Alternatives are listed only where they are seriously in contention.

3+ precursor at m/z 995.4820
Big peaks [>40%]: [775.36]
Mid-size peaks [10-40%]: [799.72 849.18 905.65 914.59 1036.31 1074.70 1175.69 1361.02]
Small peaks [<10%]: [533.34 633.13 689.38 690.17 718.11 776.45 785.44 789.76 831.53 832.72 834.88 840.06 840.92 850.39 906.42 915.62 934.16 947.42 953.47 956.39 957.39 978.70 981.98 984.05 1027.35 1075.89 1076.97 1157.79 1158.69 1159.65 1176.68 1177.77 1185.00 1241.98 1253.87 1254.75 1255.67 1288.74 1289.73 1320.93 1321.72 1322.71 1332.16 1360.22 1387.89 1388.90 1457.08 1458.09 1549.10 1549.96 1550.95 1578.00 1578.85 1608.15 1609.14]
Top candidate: AGHPFM[Carbamidomethyl]WNEHLGYVLTC[Carbamidomethyl]PSNLGTGLR
Estimated confidence: outside chance, 35%
Alternatives: AGHPFMWNEH[Carbamidomethyl]LGYVLTC[Carbamidomethyl]PSNLGTGLR [outside chance, 20%]; AGHPFMWNE[Carbamidomethyl]HLGYVLTC[Carbamidomethyl]PSNLGTGLR [outside chance, 15%]
Observed mass: 2983.424 Da
Matched peaks for the leading candidate: 799.72: b13++; 849.18: b14++; 905.65: b15++; 914.59: y9; 915.62: y9 M+1; 1036.31: b17++; 1074.70: y10; 1075.89: y10 M+1; 1158.69: y11-NH3; 1159.65: y11-NH3 M+1; 1175.69: y11; 1176.68: y11 M+1; 1288.74: y12; 1289.73: y12 M+1; 1320.93: b23++; 1360.22: y23++; 1387.89: y13; 1388.90: y13 M+1

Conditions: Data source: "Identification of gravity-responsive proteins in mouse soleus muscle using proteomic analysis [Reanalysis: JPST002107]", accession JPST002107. Sample source (organism): Mus musculus. Sample details: strain: C57BL/6J; material: soleus muscle; treatment: hypergravity. Digestion protease: trypsin. Instrument: LTQ Orbitrap Elite. Fragments were measured at unit resolution, so match them within 0.5 m/z.